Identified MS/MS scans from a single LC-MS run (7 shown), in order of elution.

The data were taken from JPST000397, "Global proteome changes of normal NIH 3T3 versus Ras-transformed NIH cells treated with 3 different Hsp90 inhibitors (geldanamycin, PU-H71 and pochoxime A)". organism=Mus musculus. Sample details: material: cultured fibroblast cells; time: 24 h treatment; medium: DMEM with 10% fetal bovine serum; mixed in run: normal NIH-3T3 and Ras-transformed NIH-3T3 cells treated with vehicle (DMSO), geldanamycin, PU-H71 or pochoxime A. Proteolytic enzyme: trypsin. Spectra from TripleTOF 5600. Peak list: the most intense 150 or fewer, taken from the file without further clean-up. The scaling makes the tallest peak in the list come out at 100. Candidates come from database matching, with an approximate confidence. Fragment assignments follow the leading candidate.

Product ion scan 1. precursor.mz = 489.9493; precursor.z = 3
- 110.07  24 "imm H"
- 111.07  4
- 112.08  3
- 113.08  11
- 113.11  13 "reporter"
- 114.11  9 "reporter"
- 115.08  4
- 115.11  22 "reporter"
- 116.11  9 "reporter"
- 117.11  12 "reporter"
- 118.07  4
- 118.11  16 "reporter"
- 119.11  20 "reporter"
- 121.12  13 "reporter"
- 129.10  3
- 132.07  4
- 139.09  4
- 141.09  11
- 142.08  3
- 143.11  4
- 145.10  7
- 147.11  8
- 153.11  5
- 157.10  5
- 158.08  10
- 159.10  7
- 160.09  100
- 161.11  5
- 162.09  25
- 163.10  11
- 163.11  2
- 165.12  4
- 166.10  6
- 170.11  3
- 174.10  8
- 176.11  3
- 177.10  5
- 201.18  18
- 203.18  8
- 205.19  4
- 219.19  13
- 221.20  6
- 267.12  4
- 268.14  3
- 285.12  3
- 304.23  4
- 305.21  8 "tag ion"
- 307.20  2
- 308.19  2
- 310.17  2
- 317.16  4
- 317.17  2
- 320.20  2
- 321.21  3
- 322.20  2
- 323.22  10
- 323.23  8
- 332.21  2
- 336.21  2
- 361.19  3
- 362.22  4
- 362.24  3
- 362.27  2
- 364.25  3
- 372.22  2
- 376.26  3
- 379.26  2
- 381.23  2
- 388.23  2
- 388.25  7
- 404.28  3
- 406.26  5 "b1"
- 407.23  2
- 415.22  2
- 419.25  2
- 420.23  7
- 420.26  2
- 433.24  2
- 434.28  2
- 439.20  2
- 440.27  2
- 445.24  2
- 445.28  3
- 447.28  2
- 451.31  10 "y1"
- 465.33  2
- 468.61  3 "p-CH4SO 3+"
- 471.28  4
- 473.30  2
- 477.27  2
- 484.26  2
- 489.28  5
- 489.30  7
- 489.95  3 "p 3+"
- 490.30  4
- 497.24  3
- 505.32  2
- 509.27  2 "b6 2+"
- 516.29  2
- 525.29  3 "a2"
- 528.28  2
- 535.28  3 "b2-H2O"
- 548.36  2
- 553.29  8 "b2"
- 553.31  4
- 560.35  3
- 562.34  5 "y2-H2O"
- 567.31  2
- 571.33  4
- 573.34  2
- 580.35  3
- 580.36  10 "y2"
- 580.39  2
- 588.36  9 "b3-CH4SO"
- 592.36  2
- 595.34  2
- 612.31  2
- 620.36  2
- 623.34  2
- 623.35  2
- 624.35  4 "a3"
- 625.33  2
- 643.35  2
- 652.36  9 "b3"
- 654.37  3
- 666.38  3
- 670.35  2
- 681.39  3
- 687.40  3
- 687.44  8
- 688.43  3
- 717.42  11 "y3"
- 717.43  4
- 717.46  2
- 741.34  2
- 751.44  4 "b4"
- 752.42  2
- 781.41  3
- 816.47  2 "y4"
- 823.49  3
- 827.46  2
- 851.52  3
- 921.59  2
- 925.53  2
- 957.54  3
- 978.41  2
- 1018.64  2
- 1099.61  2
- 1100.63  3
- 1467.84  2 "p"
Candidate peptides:
1. (itraq8)-TM(ox)VVHEK(itraq8) - 99%
Theoretical neutral mass: 1466.8377 Da
Bonds covered: 6 of 6
Protein match: Superoxide dismutase [Cu-Zn] (Sod1, P08228)
Position in protein: 117-123

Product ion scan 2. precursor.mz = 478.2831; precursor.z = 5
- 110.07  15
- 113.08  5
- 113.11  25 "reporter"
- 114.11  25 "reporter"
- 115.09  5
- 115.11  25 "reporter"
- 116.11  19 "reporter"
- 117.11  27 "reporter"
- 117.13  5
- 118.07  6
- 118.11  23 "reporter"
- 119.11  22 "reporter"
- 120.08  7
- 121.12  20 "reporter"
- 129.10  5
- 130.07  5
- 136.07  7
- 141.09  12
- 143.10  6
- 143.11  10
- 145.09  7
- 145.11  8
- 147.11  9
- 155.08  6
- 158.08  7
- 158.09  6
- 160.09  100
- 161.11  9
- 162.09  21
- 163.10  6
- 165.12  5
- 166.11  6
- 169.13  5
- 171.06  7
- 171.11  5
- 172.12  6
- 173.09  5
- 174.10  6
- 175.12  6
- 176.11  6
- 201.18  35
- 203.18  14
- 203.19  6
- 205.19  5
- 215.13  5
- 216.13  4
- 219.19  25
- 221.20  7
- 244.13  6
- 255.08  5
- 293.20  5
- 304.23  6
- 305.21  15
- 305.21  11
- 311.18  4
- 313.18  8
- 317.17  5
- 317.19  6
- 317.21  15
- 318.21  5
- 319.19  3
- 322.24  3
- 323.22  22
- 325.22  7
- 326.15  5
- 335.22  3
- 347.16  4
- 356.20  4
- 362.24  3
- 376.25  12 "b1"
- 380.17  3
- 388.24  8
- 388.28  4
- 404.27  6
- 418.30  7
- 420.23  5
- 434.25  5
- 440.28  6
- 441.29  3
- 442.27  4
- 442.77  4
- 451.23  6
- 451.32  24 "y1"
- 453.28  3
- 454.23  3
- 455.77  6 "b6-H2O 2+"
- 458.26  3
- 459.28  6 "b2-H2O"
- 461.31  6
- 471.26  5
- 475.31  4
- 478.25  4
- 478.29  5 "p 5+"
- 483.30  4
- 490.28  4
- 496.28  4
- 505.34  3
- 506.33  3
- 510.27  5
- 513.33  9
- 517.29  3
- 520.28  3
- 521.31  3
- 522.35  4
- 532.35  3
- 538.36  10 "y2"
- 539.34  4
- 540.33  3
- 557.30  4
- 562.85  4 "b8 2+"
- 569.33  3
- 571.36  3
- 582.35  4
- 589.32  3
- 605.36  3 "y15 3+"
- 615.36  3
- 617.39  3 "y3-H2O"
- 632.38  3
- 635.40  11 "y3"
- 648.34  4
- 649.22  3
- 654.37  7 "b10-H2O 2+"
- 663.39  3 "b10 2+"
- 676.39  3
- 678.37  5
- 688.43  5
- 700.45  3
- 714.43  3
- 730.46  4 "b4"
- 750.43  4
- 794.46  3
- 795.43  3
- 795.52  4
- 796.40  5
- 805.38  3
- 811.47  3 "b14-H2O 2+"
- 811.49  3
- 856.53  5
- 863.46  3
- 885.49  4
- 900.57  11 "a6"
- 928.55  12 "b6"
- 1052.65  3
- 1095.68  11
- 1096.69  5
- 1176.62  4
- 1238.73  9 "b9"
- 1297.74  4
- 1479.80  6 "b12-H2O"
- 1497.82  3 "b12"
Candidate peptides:
1. (itraq8)-ATPRPTPVNSATAALPSK(itraq8) - 90%
Theoretical neutral mass: 2386.3794 Da
Bonds covered: 11 of 17
Protein match: Treacle protein (Tcof1, O08784)
Position in protein: 103-120

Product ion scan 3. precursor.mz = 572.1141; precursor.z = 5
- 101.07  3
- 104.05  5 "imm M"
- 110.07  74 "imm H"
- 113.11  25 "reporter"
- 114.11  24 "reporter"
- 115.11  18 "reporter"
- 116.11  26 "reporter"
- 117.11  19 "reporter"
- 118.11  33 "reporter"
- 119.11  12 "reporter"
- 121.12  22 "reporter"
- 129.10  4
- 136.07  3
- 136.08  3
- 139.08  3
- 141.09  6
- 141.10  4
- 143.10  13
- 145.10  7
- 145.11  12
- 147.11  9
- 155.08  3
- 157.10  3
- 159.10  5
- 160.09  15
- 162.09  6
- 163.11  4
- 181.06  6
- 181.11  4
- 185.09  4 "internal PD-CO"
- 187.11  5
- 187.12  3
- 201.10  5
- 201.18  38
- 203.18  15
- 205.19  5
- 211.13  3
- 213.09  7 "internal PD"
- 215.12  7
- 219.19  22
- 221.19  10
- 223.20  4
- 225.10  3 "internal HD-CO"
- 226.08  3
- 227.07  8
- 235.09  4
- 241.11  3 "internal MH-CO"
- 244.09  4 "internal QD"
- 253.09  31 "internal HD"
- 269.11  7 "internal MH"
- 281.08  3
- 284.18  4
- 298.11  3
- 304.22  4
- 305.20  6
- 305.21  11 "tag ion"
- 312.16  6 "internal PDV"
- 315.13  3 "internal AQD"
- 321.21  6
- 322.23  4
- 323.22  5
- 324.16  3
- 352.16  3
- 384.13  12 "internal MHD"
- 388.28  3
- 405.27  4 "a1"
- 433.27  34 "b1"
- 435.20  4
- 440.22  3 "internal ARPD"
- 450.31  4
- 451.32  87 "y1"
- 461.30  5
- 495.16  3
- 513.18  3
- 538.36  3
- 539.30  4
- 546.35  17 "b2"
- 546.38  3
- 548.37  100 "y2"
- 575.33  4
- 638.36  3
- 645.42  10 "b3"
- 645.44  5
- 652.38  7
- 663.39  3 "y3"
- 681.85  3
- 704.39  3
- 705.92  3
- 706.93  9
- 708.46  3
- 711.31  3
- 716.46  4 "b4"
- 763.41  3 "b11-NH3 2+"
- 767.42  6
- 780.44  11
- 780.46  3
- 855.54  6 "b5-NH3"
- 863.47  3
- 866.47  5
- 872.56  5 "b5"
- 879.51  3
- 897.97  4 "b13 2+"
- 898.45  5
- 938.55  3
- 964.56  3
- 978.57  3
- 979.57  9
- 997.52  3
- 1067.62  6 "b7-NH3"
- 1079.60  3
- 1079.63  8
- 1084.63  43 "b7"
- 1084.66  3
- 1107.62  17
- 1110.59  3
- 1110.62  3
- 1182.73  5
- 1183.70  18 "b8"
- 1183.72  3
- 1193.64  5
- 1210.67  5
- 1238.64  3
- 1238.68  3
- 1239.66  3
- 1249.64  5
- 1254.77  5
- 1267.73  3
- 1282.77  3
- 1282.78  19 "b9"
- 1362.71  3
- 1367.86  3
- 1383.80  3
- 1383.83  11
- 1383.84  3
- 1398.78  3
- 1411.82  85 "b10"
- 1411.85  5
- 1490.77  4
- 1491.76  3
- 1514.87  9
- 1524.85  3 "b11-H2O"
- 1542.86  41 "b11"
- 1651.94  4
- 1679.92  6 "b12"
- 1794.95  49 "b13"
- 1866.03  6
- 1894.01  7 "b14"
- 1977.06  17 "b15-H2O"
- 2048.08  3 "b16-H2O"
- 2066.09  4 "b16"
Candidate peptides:
1. (itraq8)-QLVARPDVVEMHDVTAQDPK(itraq8) - 99%
Theoretical neutral mass: 2855.5425 Da
Bonds covered: 17 of 19
Protein match: Splicing factor 3B subunit 2 (Sf3b2, Q3UJB0)
Position in protein: 450-469

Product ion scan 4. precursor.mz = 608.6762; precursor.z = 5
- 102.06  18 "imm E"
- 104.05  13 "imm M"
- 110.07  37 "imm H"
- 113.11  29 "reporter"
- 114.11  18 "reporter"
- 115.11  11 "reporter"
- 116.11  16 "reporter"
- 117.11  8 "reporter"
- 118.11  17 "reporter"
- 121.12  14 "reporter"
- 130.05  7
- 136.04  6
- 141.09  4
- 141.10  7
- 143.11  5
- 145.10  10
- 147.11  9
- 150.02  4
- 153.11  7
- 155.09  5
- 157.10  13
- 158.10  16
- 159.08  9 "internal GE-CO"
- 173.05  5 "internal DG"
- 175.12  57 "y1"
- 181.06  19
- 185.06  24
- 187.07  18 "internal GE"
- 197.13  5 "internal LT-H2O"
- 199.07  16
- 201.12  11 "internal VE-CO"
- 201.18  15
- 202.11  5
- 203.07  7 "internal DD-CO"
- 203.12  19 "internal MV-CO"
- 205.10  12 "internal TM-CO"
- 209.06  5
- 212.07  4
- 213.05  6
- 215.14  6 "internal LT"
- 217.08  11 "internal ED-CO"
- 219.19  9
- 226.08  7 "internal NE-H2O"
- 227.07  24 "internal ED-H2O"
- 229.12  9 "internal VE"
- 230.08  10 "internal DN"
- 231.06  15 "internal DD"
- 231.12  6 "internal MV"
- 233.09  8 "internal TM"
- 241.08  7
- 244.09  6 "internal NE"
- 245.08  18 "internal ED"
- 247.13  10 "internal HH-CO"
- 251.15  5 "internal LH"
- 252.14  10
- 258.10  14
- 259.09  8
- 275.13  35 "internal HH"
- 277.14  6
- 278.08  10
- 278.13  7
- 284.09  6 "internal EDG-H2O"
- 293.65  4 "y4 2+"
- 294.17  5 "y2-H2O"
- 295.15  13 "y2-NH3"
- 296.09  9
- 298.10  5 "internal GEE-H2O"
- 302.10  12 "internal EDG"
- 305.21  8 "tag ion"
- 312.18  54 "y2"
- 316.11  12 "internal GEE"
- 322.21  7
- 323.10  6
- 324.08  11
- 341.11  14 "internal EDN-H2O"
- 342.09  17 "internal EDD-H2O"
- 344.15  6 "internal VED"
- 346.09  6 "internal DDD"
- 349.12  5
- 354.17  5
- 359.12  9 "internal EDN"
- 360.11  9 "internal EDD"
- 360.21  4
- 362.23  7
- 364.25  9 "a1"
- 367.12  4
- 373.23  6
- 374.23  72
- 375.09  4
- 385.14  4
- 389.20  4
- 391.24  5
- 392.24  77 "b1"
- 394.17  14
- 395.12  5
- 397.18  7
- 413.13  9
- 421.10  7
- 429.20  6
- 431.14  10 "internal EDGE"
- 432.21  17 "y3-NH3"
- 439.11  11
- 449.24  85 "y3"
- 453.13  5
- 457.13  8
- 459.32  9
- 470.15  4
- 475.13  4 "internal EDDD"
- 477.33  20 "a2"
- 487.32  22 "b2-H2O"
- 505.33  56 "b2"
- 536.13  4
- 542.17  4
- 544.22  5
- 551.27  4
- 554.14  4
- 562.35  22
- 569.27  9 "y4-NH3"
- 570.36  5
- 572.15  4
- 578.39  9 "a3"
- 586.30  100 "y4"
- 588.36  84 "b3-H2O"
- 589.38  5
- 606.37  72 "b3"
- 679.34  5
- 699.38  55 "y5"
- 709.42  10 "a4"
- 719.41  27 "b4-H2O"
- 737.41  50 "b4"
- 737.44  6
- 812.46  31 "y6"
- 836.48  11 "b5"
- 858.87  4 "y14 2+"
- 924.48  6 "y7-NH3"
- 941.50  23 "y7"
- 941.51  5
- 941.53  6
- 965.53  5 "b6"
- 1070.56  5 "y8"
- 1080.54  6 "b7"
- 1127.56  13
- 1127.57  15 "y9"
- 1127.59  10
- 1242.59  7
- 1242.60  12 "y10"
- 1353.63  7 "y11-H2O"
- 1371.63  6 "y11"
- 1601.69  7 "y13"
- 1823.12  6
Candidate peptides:
1. (itraq8)-SLTMVEDNEDDDEDGEELLHHHR - 99%
Theoretical neutral mass: 3038.3466 Da
Bonds covered: 20 of 22

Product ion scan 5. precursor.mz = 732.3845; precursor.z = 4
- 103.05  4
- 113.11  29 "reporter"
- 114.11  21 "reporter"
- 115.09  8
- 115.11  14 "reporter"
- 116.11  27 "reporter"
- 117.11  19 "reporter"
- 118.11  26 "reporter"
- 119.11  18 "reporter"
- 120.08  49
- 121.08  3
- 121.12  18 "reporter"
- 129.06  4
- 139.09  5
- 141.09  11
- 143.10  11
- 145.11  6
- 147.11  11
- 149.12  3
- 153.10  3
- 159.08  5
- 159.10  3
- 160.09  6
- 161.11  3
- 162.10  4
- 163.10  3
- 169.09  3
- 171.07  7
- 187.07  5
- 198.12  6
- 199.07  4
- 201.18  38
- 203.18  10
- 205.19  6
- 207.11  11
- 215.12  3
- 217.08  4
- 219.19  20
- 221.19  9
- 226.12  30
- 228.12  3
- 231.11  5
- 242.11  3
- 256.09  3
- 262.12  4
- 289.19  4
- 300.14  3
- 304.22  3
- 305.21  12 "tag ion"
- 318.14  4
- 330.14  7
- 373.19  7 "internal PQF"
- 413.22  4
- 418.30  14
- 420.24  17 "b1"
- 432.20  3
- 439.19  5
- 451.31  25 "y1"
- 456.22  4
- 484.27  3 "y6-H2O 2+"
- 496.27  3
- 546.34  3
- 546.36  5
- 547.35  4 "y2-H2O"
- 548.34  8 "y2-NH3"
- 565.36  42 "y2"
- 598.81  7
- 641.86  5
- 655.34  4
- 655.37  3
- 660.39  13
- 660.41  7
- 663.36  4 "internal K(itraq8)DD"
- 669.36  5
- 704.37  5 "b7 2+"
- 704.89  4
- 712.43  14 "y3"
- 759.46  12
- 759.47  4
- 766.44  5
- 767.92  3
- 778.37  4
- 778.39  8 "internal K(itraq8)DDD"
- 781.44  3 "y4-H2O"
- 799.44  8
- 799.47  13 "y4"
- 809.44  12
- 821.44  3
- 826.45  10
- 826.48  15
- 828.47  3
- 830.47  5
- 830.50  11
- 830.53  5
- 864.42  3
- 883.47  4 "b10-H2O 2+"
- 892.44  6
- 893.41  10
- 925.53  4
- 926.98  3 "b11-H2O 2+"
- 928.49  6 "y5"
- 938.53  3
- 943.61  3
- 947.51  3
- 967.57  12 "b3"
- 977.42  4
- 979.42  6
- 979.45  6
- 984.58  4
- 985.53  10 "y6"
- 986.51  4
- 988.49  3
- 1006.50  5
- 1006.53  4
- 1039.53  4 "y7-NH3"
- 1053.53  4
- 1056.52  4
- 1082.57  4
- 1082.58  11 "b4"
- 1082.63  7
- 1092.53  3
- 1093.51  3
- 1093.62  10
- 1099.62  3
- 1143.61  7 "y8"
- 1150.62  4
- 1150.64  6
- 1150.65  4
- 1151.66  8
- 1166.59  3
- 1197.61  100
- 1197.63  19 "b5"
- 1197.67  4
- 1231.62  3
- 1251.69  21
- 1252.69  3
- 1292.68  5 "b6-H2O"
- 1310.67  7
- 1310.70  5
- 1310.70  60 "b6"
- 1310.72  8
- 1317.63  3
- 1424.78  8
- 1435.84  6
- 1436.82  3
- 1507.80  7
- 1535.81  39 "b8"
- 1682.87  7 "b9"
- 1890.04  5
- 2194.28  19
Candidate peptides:
1. (itraq8)-DK(itraq8)DDDLPQFTSAGESFNK(itraq8) - 99%
Theoretical neutral mass: 2925.5124 Da
Bonds covered: 15 of 17
Protein match: Cytosol aminopeptidase (Lap3, Q9CPY7)
Position in protein: 44-61

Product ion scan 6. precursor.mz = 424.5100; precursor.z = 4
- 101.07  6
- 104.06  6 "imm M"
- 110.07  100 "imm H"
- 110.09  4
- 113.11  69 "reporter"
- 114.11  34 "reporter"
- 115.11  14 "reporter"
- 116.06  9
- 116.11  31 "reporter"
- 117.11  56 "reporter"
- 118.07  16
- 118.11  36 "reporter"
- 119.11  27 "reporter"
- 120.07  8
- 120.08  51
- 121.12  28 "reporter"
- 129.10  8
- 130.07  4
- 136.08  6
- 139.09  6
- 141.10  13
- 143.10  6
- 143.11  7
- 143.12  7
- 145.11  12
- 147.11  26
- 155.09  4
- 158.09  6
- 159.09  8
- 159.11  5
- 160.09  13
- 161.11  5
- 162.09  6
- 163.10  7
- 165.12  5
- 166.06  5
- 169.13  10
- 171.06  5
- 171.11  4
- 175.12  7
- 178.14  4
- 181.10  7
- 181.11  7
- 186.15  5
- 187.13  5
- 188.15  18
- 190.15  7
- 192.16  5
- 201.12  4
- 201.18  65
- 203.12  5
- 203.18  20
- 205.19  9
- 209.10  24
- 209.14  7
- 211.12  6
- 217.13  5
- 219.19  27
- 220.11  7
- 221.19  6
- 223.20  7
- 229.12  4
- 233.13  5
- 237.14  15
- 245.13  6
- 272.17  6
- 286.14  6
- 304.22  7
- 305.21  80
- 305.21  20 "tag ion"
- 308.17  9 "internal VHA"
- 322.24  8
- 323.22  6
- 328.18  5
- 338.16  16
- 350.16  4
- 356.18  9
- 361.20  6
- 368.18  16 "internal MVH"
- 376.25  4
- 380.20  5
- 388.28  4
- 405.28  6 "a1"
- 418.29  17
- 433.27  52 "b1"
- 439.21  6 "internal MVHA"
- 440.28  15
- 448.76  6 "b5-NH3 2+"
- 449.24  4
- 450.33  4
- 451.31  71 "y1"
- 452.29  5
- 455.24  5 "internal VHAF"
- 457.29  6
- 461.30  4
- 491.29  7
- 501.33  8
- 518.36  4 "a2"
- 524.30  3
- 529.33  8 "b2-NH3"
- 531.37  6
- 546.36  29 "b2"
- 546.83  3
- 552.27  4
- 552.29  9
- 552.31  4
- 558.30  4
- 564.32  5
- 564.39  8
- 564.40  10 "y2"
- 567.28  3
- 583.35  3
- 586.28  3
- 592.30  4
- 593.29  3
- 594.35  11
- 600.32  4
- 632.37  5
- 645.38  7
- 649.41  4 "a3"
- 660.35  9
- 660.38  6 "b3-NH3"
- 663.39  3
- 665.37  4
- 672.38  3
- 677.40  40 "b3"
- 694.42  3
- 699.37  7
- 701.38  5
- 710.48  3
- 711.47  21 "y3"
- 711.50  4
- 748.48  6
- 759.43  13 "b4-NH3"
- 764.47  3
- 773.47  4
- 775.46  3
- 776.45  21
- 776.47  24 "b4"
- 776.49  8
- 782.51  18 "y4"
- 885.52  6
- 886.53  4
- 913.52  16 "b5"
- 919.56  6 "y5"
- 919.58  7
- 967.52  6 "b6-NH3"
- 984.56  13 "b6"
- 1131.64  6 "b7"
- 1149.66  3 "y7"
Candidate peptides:
1. (itraq8)-QLMVHAFIK(itraq8) - 99%
Theoretical neutral mass: 1694.0163 Da
Bonds covered: 8 of 8
Protein match: Dual specificity mitogen-activated protein kinase kinase 1 (Map2k1, P31938)
Position in protein: 354-362

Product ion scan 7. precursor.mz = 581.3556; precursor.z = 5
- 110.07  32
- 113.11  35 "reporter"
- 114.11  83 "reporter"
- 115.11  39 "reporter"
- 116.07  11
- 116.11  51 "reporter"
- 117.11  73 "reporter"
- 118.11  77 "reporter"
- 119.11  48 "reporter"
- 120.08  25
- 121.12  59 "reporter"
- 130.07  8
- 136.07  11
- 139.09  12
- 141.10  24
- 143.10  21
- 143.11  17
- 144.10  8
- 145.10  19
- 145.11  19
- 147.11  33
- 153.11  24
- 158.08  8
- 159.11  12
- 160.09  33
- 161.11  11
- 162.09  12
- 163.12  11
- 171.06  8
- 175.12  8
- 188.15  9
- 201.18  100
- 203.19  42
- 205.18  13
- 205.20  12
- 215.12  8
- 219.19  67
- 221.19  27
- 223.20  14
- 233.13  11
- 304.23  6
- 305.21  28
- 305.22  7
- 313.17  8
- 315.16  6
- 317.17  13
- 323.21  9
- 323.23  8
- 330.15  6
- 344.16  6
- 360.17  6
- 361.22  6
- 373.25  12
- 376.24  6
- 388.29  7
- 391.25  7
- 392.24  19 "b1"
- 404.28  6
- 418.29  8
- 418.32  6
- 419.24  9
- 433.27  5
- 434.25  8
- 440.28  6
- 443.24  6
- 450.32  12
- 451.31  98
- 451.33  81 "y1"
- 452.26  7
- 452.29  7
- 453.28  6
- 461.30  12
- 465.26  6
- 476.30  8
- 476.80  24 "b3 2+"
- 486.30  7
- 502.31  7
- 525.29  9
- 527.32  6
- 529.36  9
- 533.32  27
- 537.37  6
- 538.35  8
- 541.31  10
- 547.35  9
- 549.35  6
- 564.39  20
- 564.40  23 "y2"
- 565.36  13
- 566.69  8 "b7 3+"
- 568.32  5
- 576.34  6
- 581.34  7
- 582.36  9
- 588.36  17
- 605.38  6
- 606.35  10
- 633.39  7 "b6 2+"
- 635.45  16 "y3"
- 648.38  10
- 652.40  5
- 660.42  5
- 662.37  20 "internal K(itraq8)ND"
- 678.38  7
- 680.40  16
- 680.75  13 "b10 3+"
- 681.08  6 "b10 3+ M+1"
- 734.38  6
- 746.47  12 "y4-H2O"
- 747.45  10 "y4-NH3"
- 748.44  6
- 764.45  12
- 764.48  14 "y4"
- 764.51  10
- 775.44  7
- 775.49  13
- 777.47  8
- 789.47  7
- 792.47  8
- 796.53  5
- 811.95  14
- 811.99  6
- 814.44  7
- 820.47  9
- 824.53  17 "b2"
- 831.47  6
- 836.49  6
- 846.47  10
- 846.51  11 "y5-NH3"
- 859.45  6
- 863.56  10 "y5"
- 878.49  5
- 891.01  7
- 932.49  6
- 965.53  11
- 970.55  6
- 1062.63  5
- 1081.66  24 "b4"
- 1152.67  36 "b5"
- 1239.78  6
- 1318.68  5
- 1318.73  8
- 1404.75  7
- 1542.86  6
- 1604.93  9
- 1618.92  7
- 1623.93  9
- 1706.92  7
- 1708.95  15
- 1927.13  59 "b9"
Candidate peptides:
1. (itraq8)-SK(itraq8)QEALK(itraq8)NDLVEALK(itraq8) - 99%
Theoretical neutral mass: 2901.7574 Da
Bonds covered: 13 of 14